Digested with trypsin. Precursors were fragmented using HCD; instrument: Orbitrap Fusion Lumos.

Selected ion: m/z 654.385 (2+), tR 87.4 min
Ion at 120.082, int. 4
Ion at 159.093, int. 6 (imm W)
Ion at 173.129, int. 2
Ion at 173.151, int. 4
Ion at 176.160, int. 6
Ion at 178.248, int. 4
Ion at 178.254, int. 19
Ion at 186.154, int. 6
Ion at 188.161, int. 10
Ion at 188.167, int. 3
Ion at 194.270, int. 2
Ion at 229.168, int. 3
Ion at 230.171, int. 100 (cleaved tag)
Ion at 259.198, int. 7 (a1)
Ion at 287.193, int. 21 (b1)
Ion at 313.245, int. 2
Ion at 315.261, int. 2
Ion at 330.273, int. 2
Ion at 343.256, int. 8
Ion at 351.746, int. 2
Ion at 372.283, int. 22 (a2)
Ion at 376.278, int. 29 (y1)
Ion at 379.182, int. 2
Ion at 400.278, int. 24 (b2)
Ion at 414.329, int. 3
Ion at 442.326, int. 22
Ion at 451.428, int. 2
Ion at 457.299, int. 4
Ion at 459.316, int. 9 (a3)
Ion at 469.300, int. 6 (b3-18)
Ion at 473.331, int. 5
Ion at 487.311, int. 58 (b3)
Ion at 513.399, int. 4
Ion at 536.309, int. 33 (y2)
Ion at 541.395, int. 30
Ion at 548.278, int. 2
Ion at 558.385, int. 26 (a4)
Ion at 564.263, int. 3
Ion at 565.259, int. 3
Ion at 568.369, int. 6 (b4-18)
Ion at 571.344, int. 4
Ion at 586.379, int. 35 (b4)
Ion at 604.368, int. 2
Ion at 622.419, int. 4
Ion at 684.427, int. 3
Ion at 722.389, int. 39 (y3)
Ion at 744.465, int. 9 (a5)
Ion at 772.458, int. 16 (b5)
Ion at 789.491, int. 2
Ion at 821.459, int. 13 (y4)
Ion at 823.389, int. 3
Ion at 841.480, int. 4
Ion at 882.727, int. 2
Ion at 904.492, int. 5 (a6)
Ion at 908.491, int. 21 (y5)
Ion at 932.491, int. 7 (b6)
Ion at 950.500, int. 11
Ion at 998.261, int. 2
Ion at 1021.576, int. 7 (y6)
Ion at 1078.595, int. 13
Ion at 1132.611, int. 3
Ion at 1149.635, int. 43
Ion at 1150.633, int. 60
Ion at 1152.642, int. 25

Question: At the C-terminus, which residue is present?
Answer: K = lysine.

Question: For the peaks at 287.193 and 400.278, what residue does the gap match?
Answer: The residue matching the gap of 113.085 is leucine or isoleucine (L/I), residue mass 113.084.

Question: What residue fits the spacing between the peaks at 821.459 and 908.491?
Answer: Observed difference: 87.032. Matching residue: serine (S). Residue mass: 87.032.

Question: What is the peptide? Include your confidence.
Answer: (+229.16)-GLSVWC(+57.02)K(+229.16), high, 99%